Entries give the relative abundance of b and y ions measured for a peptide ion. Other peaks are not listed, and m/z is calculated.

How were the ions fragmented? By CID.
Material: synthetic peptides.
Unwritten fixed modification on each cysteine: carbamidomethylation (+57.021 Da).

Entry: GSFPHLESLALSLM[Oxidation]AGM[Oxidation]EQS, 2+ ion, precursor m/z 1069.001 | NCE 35
<pre>
(363.1510; 10) "y3"
(510.1864; 20) "y4"
(520.2640; 2) "b10(2+)"
(526.2408; 18) "b5"
(567.2079; 83) "y5"
(620.3220; 33) "b12(2+)"
(638.2450; 171) "y6"
(639.3250; 105) "b6"
(750.3818; 34) "b14(2+)"
(768.3675; 134) "b7"
(785.2804; 372) "y7"
(814.4111; 11) "b16(2+)"
(855.3995; 80) "b8"
(887.9288; 33) "b17(2+)"
(898.3645; 301) "y8"
(923.4397; 343) "y17(2+)"
(952.4501; 166) "b18(2+)"
(968.4836; 322) "b9"
(985.3965; 790) "y9"
(1016.4794; 626) "b19(2+)"
(1039.5208; 468) "b10"
(1040.4899; 297) "y19(2+)"
(1098.4806; 281) "y10"
(1152.6047; 1000) "b11"
(1169.5177; 247) "y11"
(1239.6368; 340) "b12"
(1282.6018; 78) "y12"
(1352.7208; 330) "b13"
(1369.6338; 93) "y13"
(1498.6764; 66) "y14"
(1499.7562; 302) "b14"
(1570.7933; 218) "b15"
(1611.7605; 39) "y15"
(1627.8148; 49) "b16"
(1748.8193; 7) "y16"
(1774.8502; 48) "b17"
(1845.8721; 4) "y17"
(1903.8928; 42) "b18"
</pre>

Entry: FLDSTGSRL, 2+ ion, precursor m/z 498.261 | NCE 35
<pre>
(261.1598; 349) "b2"
(267.1557; 2) "y5(2+)"
(288.2030; 22) "y2"
(368.1852; 14) "y7(2+)"
(375.2350; 56) "y3"
(376.1867; 284) "b3"
(424.7273; 127) "y8(2+)"
(432.2565; 847) "y4"
(432.7141; 847) "b8(2+)"
(463.2187; 102) "b4"
(533.3042; 228) "y5"
(564.2664; 130) "b5"
(620.3362; 299) "y6"
(621.2878; 88) "b6"
(708.3199; 21) "b7"
(735.3632; 1000) "y7"
(848.4472; 47) "y8"
(864.4210; 27) "b8"
</pre>

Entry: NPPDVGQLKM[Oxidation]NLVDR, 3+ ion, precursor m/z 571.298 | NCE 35
<pre>
(175.1190; 17) "y1"
(195.1108; 7) "y3(2+)"
(212.1030; 34) "b2"
(290.1459; 8) "y2"
(308.6743; 3) "y5(2+)"
(309.1557; 5) "b3"
(382.1920; 18) "y6(2+)"
(389.2143; 72) "y3"
(424.1827; 10) "b4"
(446.2395; 23) "y7(2+)"
(475.2587; 1) "b9(2+)"
(502.2984; 22) "y4"
(502.7815; 15) "y8(2+)"
(523.2511; 9) "b5"
(595.3215; 83) "y10(2+)"
(605.7979; 1) "b11(2+)"
(616.3413; 18) "y5"
(644.8557; 79) "y11(2+)"
(662.3399; 7) "b12(2+)"
(702.3692; 82) "y12(2+)"
(708.3311; 6) "b7"
(750.8956; 1000) "y13(2+)"
(763.3767; 30) "y6"
(769.3876; 24) "b14(2+)"
(799.4219; 32) "y14(2+)"
(821.4152; 3) "b8"
(891.4717; 1) "y7"
(949.5101; 5) "b9"
(1004.5557; 1) "y8"
(1288.7042; 1) "y11"
</pre>

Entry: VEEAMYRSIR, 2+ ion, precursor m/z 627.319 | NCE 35
<pre>
(175.1190; 3) "y1"
(229.1183; 81) "b2"
(288.2030; 25) "y2"
(347.7034; 12) "y5(2+)"
(358.1609; 41) "b3"
(375.2350; 94) "y3"
(413.2236; 33) "y6(2+)"
(429.1980; 29) "b4"
(440.2051; 15) "b7(2+)"
(448.7422; 551) "y7(2+)"
(483.7211; 6) "b8(2+)"
(513.2635; 1000) "y8(2+)"
(531.3362; 26) "y4"
(540.2631; 8) "b9(2+)"
(560.2385; 19) "b5"
(577.7848; 70) "y9(2+)"
(694.3995; 27) "y5"
(723.3018; 14) "b6"
(825.4399; 17) "y6"
(879.4029; 214) "b7"
(896.4771; 20) "y7"
(966.4349; 66) "b8"
(1025.5197; 18) "y8"
(1079.5190; 234) "b9"
(1154.5623; 1) "y9"
</pre>

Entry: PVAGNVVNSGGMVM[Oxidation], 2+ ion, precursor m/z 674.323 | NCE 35
<pre>
(197.1284; 3) "b2"
(265.1216; 40) "y2"
(268.1656; 21) "b3"
(325.1870; 3) "b4"
(396.1621; 327) "y3"
(439.2299; 16) "b5"
(453.1836; 19) "y4"
(510.2051; 1000) "y5"
(538.2984; 70) "b6"
(597.2371; 74) "y6"
(637.3668; 114) "b7"
(711.2800; 113) "y7"
(751.4097; 56) "b8"
(810.3484; 71) "y8"
(838.4418; 31) "b9"
(895.4632; 6) "b10"
(909.4169; 11) "y9"
(952.4847; 14) "b11"
(1023.4598; 3) "y10"
(1080.4812; 5) "y11"
(1083.5251; 65) "b12"
(1182.5936; 175) "b13"
(1250.5868; 4) "y13"
</pre>

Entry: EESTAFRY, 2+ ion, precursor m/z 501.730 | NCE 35
<pre>
(182.0812; 137) "y1"
(259.0925; 57) "b2"
(329.1714; 17) "y5(2+)"
(338.1823; 711) "y2"
(346.1245; 13) "b3"
(372.6874; 110) "y6(2+)"
(411.1931; 313) "b7(2+)"
(437.2087; 4) "y7(2+)"
(447.1722; 12) "b4"
(485.2507; 1000) "y3"
(518.2093; 33) "b5"
(556.2878; 530) "y4"
(657.3355; 107) "y5"
(665.2777; 9) "b6"
(744.3675; 198) "y6"
(821.3788; 90) "b7"
(873.4101; 1) "y7"
</pre>

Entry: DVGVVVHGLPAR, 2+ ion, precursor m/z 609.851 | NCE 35
<pre>
(175.1190; 17) "y1"
(215.1026; 109) "b2"
(246.1561; 5) "y2"
(272.1241; 253) "b3"
(325.6903; 196) "y6(2+)"
(343.2088; 631) "y3"
(371.1925; 334) "b4"
(375.2245; 63) "y7(2+)"
(382.2085; 4) "b8(2+)"
(424.7587; 295) "y8(2+)"
(456.2929; 141) "y4"
(470.2609; 373) "b5"
(474.2929; 71) "y9(2+)"
(487.2769; 2) "b10(2+)"
(502.8036; 574) "y10(2+)"
(513.3143; 870) "y5"
(552.3378; 375) "y11(2+)"
(569.3293; 215) "b6"
(650.3733; 1000) "y6"
(706.3882; 424) "b7"
(749.4417; 840) "y7"
(763.4097; 107) "b8"
(848.5101; 924) "y8"
(876.4938; 432) "b9"
(947.5785; 31) "y9"
(973.5466; 11) "b10"
(1004.6000; 109) "y10"
(1044.5836; 53) "b11"
</pre>